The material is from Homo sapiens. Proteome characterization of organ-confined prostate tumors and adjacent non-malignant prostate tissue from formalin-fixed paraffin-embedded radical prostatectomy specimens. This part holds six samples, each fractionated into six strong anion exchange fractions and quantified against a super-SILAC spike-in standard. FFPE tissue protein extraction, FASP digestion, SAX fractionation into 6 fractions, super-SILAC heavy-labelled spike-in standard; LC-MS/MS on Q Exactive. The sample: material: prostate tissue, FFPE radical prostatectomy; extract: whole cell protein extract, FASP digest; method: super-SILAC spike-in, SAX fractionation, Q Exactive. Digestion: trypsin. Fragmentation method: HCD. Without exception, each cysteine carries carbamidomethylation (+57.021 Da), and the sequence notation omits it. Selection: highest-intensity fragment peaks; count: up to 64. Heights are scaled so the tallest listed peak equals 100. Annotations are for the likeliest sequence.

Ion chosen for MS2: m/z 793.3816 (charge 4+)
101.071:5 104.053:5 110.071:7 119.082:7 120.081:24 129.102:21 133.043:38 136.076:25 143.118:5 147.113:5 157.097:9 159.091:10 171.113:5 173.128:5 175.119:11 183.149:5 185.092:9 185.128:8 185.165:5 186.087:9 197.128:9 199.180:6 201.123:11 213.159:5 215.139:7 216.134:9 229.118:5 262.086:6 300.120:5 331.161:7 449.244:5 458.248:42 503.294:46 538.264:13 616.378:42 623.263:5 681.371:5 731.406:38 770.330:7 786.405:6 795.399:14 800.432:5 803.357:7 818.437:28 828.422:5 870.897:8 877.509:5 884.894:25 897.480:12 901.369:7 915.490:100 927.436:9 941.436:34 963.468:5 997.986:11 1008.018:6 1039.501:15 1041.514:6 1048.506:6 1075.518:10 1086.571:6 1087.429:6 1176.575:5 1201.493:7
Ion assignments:
915.490,y(9)
503.294,y(5)
458.248,y(9)^2
616.378,y(6)
133.043,imm C(cam)
731.406,y(7)
941.436,b(15)^2
818.437,y(8)
884.894,b(14)^2
136.076,imm Y
120.081,imm F
1039.501,b(17)-H2O^2
538.264,y(10)^2
897.480,y(9)-H2O
997.986,b(16)^2
175.119,y(1)
201.123,internal-N(deam)L-CO
159.091,imm W
1075.518,y(10)
185.092,internal-PS
216.134,b(2)
157.097,internal-PS-CO
197.128,internal-LT-H2O
901.369,b(7)
803.357,b(13)^2
110.071,imm H
331.161,b(3)
215.139,internal-LT
1201.493,b(9)
770.330,b(6)
1048.506,b(17)^2
262.086,internal-TC
623.263,b(5)
800.432,y(8)-H2O
681.371,internal-PHLGYI
1176.575,y(11)
229.118,internal-N(deam)L
300.120,internal-PSN(deam)
171.113,internal-LG
143.118,internal-LG-CO
449.244,y(9)-H2O^2
104.053,imm M
Suggested sequence: SKDYEFMWNPHLGYILTCPSN(deam)LGTGLR (prob. 99%)
Formula: C143H212N36O42S2 | Calculated mass: 3169.5001 Da | Matched intensity: 81% | Cleavages seen: 17 of 26 | Protein: Creatine kinase B-type (CKB, P12277) | Residues: 266-292 | Protein's organism: Homo sapiens | Observed mass: 3169.497 Da | Order not shown by the fragments: S1-K2, Y4-E5, W8-N9, P10-G13, G23-L26